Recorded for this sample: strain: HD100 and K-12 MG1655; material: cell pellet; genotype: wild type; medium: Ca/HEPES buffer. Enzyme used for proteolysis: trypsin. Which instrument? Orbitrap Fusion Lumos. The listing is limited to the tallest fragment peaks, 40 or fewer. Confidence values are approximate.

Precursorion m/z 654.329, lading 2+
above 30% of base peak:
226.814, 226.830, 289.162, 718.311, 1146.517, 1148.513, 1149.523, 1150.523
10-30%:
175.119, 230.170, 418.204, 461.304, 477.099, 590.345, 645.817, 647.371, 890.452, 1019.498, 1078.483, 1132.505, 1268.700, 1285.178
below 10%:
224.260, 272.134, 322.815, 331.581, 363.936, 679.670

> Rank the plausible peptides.
(tmtpro)-GVEGNEENR
Reliability: confident

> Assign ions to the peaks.
289.162  y2
718.311  y6
590.345  b3
175.119  y1
1019.498  b7
461.304  b2
890.452  b6
647.371  b4
418.204  y3
645.817  precursor-17^2
272.134  y2-17

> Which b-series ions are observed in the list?
b2, b3, b4, b6 and b7.

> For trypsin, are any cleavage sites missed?
No, none.

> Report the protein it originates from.
ABC-type transport system involved in gliding motility (gldG, Q6MP41), residues 129 to 137.

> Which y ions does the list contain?
y1, y2, y3 and y6.